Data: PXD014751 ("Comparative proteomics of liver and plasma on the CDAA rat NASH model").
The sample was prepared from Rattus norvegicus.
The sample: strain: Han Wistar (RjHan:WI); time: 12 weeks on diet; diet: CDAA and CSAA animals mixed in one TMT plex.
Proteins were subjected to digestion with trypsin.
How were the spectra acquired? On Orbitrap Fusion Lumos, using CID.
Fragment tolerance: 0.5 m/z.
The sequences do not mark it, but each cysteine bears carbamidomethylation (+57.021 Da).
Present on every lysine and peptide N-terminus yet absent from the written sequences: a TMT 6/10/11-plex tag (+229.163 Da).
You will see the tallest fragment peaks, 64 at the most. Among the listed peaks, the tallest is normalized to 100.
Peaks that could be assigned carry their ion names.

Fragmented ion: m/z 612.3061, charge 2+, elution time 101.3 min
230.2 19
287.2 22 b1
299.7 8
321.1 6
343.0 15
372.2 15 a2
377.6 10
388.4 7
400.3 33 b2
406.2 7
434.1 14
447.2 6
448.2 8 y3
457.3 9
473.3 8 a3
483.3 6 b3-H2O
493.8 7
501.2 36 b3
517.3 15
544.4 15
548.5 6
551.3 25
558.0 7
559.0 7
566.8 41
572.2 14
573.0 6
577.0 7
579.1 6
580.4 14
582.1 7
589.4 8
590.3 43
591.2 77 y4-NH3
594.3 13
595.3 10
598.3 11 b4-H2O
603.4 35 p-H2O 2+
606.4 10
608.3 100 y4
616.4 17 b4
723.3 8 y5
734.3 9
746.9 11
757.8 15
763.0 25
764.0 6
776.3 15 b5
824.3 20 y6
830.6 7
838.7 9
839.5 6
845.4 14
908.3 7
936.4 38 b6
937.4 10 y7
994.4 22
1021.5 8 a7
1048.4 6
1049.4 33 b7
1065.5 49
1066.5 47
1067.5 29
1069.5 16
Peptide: GLTDCCLR, 0.99
Molecular formula: C46[13C]4H87N14[15N]O16S2; Monoisotopic mass: 1222.6001 Da; Share of listed intensity explained: 44%; Cleavages seen: 7 of 7; From protein: Mitochondrial ornithine transporter 1 (Slc25a15, A0A0G2K309); Taxon: Rattus norvegicus; Observed mass: 1222.598 Da; Order taken from the database: none